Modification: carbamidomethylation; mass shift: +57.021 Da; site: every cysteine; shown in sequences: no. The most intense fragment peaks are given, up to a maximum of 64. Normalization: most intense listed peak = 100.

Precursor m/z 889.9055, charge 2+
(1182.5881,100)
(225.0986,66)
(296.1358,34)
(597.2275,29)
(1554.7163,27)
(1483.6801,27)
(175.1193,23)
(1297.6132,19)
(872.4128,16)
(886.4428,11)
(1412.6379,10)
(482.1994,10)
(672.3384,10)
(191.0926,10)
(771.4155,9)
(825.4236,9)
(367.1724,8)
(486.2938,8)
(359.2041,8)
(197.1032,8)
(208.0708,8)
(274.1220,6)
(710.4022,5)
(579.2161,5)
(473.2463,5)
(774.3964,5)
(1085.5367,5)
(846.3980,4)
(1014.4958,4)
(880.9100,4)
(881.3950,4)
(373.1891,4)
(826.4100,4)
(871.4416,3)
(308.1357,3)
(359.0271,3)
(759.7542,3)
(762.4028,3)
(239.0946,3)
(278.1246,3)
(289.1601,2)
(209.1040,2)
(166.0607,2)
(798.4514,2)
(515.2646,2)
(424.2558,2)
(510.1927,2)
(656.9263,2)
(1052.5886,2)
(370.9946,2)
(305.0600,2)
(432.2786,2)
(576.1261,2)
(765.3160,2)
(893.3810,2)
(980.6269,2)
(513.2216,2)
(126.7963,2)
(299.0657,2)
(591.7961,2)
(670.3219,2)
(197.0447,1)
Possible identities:
1. SHAADDPAQDVAQNPSR	0.99
Calculated monoisotopic mass: 1777.7980 Da
Matched intensity: 78%
Bonds covered: 14 of 16
Protein: Indole-3-glycerol phosphate synthase (SRIMR7_08615, A0ABY3YXV2)
Position in protein: 152-168
Taxon: Streptomyces rimosus
Order not fixed by the main ion series: A12-Q13, P15-S16
Fragment matches:
y1 175.1193
y3 359.2041
y4 473.2463
y6 672.3384
y7 771.4155
y8 886.4428
y9 1014.4958
y10 1085.5367
y11 1182.5881
y11^2 591.7961
y12 1297.6132
y13 1412.6379
y14 1483.6801
y15 1554.7163
y16^2 846.3980
b2 225.0986
b3 296.1358
b4 367.1724
b5 482.1994
b6 597.2275
b8 765.3160
b9 893.3810
b3-H2O 278.1246
b6-H2O 579.2161
a2 197.1032
precursor-H2O^2 880.9100
precursor-NH3^2 881.3950
internal-HA 209.1040

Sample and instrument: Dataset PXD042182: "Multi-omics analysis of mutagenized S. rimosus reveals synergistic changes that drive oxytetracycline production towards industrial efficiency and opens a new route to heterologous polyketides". Species sampled: Streptomyces rimosus subsp. rimosus. Sample details: material: cells. Protease used: trypsin. The experiment used Q Exactive HF as its mass spectrometer. Fragments with a clear isotope pattern were recalculated as singly charged ions.